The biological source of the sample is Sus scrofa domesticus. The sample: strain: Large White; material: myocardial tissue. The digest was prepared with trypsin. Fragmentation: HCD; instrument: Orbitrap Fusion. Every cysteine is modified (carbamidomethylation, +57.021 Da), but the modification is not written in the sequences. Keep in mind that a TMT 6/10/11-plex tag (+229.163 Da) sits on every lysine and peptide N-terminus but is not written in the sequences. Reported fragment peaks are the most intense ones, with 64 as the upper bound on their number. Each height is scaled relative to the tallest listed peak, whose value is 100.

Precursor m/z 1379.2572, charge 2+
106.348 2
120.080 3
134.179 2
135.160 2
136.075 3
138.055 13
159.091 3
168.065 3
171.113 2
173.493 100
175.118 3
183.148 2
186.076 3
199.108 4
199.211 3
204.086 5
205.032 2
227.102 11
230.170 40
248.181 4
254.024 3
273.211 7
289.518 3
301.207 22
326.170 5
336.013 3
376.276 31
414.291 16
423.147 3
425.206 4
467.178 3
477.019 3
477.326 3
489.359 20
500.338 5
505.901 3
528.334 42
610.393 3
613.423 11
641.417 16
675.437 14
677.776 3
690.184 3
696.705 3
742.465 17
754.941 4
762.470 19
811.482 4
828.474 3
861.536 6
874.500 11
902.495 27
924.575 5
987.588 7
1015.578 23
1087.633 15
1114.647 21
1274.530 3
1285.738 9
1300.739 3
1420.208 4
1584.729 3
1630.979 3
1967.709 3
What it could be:
1) ALNLTCIVWGDPTPEVSWLK (confident)
PTMs: only the fixed ones
Molecular formula: C122[13C]8H203N27[15N]2O34S
Theoretical neutral mass: 2756.4977 Da
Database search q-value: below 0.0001
Precursor neutral mass: 2756.500 Da
Order not fixed by the main ion series: G10-D11, P12-T13, P14-E15
Fragment ions:
528.334 → b3+
230.170 → whole tag
376.276 → y1+
902.495 → b6+
1015.578 → b7+
301.207 → b1+
1114.647 → b8+
489.359 → y2+
762.470 → y4+
742.465 → b5+
641.417 → b4+
414.291 → b2+
1087.633 → y7+
675.437 → y3+
227.102 → internal-PE
874.500 → a6+
613.423 → a4+
1285.738 → y9+
273.211 → a1+
987.588 → a7+
861.536 → y5+
500.338 → a3+
326.170 → internal-PEV
425.206 → internal-PTPE
199.108 → internal-PT
1300.739 → b9+
159.091 → immonium W
171.113 → internal-PT-CO